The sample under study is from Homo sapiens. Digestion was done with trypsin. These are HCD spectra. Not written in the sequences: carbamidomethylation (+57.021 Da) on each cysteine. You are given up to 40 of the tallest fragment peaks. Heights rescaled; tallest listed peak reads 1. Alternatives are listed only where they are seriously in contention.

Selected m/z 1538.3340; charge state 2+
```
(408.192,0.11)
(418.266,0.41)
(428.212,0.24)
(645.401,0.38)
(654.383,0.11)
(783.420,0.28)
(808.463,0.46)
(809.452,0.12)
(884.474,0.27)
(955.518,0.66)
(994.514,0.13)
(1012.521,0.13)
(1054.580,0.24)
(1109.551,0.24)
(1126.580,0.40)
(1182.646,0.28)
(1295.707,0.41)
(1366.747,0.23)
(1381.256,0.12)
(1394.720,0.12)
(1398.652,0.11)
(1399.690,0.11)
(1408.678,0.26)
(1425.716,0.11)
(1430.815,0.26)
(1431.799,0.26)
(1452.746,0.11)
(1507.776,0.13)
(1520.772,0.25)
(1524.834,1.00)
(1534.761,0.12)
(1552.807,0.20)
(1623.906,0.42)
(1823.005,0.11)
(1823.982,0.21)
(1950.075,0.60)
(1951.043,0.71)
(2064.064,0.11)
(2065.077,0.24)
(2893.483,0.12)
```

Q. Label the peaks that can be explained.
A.
* 418.266 = y4
* 645.401 = y6
* 808.463 = y7
* 955.518 = y8
* 1054.580 = y9
* 1182.646 = y10
* 1366.747 = y12
* 1524.834 = y14
* 1623.906 = y15
* 1950.075 = y18
* 654.383 = b6
* 783.420 = b7
* 884.474 = b8
* 1012.521 = b9
* 1126.580 = b10
* 1452.746 = b13
* 994.514 = b9-H2O
* 1109.551 = b10-NH3
* 1534.761 = b14-NH3
* 428.212 = internal LEQG

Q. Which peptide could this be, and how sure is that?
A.
#1 LLEQGLETQNPTQVGTALQVFYNLGTLK: 99%

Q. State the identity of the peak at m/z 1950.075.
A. The ion y18 accounts for m/z 1950.075: the last 18 residues (PTQVGTALQVFYNLGTLK), charge 1+.

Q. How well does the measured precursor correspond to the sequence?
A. Theory gives m/z 1538.3217; the error is then +8.0 ppm.

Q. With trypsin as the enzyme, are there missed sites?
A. Missed sites: 0.

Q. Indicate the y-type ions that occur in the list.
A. y4, y6, y7, y8, y9, y10, y12, y14, y15 and y18.